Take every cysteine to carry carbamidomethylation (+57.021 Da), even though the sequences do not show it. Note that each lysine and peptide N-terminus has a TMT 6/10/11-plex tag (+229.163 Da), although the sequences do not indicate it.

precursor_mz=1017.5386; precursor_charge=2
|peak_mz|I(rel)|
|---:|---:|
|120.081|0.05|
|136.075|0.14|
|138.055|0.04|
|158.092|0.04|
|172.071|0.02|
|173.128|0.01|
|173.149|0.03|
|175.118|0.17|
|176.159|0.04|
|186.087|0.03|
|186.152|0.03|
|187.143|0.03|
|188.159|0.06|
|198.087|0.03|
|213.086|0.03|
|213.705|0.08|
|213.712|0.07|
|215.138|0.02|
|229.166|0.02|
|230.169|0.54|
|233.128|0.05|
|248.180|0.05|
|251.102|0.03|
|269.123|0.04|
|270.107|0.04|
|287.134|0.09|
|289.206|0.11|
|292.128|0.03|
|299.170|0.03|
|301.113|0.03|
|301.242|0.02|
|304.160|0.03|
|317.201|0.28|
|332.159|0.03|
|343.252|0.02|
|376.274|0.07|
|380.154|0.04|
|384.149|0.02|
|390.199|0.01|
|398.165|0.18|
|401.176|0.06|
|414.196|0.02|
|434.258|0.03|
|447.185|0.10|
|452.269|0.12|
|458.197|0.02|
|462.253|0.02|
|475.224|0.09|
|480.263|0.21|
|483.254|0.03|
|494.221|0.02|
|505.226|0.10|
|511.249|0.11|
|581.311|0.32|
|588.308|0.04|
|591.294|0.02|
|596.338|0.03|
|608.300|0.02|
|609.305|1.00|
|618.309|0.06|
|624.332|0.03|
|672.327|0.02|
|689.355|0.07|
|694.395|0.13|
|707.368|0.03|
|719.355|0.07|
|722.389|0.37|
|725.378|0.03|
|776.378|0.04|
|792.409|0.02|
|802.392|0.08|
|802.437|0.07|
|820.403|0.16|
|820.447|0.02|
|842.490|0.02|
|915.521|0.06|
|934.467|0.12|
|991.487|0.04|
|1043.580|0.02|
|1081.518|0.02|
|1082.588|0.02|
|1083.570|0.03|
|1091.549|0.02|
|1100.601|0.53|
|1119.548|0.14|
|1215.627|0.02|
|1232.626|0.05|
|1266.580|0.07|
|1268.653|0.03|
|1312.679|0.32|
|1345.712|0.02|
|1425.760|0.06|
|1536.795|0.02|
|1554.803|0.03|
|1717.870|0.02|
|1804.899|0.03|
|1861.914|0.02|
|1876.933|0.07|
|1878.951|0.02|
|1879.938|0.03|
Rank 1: SYELPDGQIITIGNER
Certainty: confident
Lower-ranked matches: n/a
Modifications: only the fixed ones
Precursor error: -0.3 ppm
Bonds covered: 14 of 15
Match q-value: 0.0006
Stretches of unproven order: G13-N14
Labelled peaks: {"y1": 175.118, "y2": 304.160, "y4": 475.224, "y5": 588.308, "y6": 689.355, "y7": 802.437, "y8": 915.521, "y9": 1043.580, "y10": 1100.601, "y11": 1215.627, "y12": 1312.679, "y13": 1425.760, "y14": 1554.803, "y15": 1717.870, "b1": 317.201, "b2": 480.263, "b3": 609.305, "b4": 722.389, "b6": 934.467, "b7": 991.487, "b8": 1119.548, "b9": 1232.626, "b10": 1345.712, "y1-NH3": 158.092, "y2-NH3": 287.134, "y3-NH3": 401.176, "y4-NH3": 458.197, "y6-NH3": 672.327, "y10-H2O": 1082.588, "y10-NH3": 1083.570, "y14-H2O": 1536.795, "b2-H2O": 462.253, "b3-H2O": 591.294, "a1": 289.206, "a2": 452.269, "a3": 581.311, "a4": 694.395, "a8": 1091.549, "internal-GN": 172.071, "internal-GQ": 186.087, "internal-IT-CO": 187.143, "internal-PD": 213.086, "internal-IT": 215.138, "internal-PDG": 270.107, "internal-GQI": 299.170, "internal-DGQ": 301.113, "internal-PDGQ": 398.165, "internal-DGQI": 414.196, "internal-PDGQI": 511.249, "internal-PDGQII": 624.332, "immonium Y": 136.075, "whole tag": 230.169}

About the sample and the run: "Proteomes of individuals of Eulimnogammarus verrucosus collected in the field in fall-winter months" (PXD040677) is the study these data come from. Sample conditions: organism: Eulimnogammarus verrucosus; material: whole body; setting: lake littoral, field collected. The digest was prepared with trypsin. The measurements were made on Q Exactive HF. Peaks come from MaxQuant's processed lists, in which most multiply charged fragments are given as 1+.